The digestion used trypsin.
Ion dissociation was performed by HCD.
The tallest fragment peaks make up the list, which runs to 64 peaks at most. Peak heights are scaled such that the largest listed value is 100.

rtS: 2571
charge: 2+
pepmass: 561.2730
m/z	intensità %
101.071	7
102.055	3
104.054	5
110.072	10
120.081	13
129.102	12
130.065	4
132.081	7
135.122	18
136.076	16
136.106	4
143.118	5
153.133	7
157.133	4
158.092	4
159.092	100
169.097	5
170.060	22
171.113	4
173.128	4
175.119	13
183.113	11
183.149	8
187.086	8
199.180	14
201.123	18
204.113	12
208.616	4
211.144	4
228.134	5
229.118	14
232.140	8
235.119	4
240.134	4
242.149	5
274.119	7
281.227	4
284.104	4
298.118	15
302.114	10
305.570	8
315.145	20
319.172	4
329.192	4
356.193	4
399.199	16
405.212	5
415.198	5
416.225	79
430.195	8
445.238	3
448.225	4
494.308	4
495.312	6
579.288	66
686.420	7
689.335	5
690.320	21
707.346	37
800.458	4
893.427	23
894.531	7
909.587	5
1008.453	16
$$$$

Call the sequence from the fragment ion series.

A neutral mass of 1120.531 Da follows from the precursor at m/z 561.2730 with charge 2+.

y-ion ladder, read starting at the C-terminus, from H2O plus a proton (19.018):
y1 175.119: +156.101 = R
y3 319.172: +144.053 = a gap consistent with G + S
y4 416.225: +97.053 = P
y5 579.288: +163.063 = Y
y6 707.346: +128.058 = Q
y7 893.427: +186.081 = W
y8 1008.453: +115.026 = D
Spacing between the final y ion and MH+: 113.09 = L/I

b ions in order from the N-terminus, measured from a proton (1.007):
b2 229.118: +228.111 = a gap consistent with D + L/I, or E + V, or M + P
b3 415.198: +186.080 = W

Result: LDWQYP{144.053}R, incomplete where a mass is shown. Each L may be isoleucine.

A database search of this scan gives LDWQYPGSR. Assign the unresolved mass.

GS weighs 144.053, for the gap of 144.053.
The whole peptide comes to 1120.530 Da, against 1120.531 measured.

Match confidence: confident, 99%
Identified fragments:
ion	m/z
imm. Q	101.071
imm. Y	136.076
y1-NH3	158.092
imm. W	159.092
y1	175.119
a2	201.123
y4 2+	208.616
b2	229.118
internal DW-CO	274.119
internal DW	302.114
internal WQ	315.145
y3	319.172
y4-NH3	399.199
b3	415.198
y4	416.225
y5	579.288
y6-H2O	689.335
y6-NH3	690.320
y6	707.346
y7	893.427
y8	1008.453